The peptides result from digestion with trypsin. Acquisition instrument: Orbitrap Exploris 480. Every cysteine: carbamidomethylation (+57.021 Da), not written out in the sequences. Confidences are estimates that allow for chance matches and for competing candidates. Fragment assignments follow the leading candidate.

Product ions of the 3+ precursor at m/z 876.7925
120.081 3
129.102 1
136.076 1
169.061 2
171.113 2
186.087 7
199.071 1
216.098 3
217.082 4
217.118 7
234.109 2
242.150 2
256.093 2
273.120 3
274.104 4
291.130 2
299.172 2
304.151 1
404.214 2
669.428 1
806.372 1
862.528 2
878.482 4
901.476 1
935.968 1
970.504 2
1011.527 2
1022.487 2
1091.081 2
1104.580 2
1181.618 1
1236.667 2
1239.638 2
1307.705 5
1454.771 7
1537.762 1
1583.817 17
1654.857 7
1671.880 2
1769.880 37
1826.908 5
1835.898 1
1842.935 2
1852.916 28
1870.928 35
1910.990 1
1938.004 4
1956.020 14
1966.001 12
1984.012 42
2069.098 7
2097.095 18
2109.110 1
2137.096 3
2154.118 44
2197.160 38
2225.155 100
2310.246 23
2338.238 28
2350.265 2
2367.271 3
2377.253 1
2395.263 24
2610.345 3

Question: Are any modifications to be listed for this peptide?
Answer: No reportable modification.

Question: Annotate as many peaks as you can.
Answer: 234.11 y2+; 291.13 y3+; 404.21 y4+; 862.53 b7+; 1236.67 b11+; 1307.71 b12+; 1454.77 b13+; 1583.82 b14+; 1654.86 b15+; 1769.88 b16+; 1870.93 b17+; 935.97 b17++; 1984.01 b18+; 2097.10 b19+; 2154.12 b20+; 2225.16 b21+; 2338.24 b22+; 2395.26 b23+; 216.10 y2-H2O+; 217.08 y2-NH3+; 273.12 y3-H2O+; 274.10 y3-NH3+; 1852.92 b17-H2O+; 1966.00 b18-H2O+; 2137.10 b20-NH3+; 2377.25 b23-H2O+; 1842.94 a17+; 1956.02 a18+; 2069.10 a19+; 2197.16 a21+; 2310.25 a22+; 2367.27 a23+; 171.11 internal-IG; 186.09 internal-GQ; 242.15 internal-IGA; 299.17 internal-IGQ; 120.08 immonium F

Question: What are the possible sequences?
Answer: {"RRPIPIEGSETAFEADTIIGAIGQS": "99%"}